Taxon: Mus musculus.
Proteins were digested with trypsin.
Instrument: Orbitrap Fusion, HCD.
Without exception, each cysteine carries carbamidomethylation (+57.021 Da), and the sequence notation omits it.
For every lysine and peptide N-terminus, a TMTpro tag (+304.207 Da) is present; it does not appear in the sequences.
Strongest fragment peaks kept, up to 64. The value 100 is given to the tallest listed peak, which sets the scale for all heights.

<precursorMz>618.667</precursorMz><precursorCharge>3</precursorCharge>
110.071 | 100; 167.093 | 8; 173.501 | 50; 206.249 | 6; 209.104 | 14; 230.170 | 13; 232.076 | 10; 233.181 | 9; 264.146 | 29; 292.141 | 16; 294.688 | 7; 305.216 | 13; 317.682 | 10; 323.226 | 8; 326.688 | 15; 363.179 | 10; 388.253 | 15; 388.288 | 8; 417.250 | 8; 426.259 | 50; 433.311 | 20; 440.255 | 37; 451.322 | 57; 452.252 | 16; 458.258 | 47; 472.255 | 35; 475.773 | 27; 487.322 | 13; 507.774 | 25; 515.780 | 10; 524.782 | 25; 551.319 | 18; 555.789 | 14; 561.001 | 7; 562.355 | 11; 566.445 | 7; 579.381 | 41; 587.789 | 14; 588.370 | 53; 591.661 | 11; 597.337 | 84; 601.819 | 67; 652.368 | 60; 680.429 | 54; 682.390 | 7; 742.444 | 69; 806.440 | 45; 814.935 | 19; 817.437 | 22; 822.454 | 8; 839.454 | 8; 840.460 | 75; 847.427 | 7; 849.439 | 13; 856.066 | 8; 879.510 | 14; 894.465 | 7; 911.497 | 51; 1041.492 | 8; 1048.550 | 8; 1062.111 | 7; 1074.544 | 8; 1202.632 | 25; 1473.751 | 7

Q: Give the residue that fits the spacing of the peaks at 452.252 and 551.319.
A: Gap of 99.067 observed, consistent with residue mass 99.068 for valine (V).

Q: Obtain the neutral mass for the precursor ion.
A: The calculation (m/z − 1.00728) × 3 returns 1852.979 Da.

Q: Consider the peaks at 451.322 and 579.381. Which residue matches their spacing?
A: gap=128.059; residue=glutamine (Q); residue mass=128.059

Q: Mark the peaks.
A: 451.322 -> y1, 579.381 -> y2, 680.429 -> y3, 840.460 -> y4, 911.497 -> y5, 1048.550 -> y6, 524.782 -> y6^2, 1202.632 -> y8, 601.819 -> y8^2, 452.252 -> b1, 551.319 -> b2, 652.368 -> b3, 806.440 -> b5, 472.255 -> b6^2, 507.774 -> b7^2, 587.789 -> b8^2, 433.311 -> y1-18, 562.355 -> y2-17, 822.454 -> y4-18, 894.465 -> y5-17, 515.780 -> y6-18^2, 487.322 -> b2-64, 588.370 -> b3-64, 742.444 -> b5-64, 879.510 -> b6-64, 597.337 -> prec-64^3, 209.104 -> internal HA, 232.076 -> internal AC, 292.141 -> internal PGH, 363.179 -> internal PGHA, 110.071 -> imm H, 305.216 -> cleaved tag

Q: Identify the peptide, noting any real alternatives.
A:
  M(+15.99)VTPGHACTQK, almost certain, 99%

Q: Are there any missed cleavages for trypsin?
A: No, none.

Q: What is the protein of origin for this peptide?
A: Fructose-bisphosphate aldolase A (Aldoa, P05064), residues 233 to 243 (other genes whose proteins hold it: 1).